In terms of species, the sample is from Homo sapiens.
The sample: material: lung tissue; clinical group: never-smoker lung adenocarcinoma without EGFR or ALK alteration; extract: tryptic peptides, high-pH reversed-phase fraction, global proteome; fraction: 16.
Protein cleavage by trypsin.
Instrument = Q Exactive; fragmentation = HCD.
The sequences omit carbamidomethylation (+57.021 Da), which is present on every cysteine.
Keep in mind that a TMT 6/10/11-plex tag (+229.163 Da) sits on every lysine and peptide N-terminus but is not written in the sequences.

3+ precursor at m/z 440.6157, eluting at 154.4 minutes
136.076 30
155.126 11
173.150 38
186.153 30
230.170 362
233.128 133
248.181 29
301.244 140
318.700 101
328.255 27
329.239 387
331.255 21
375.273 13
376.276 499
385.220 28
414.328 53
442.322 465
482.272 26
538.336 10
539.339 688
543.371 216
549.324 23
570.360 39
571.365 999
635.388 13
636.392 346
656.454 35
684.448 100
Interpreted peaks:
y1: 376.276
y2: 539.339
y3: 636.392
y3++: 318.700
b1: 329.239
b2: 442.322
b3: 571.365
b4: 684.448
a1: 301.244
a2: 414.328
a3: 543.371
a4: 656.454
Imm-Y: 136.076
whole tag: 230.170
What it could be:
* VLEIPYK (firm)
Monoisotopic mass: 1318.8266 Da | Mass error: -1.0 ppm | Share of listed intensity explained: 91% | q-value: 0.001 | Order not fixed by the main ion series: none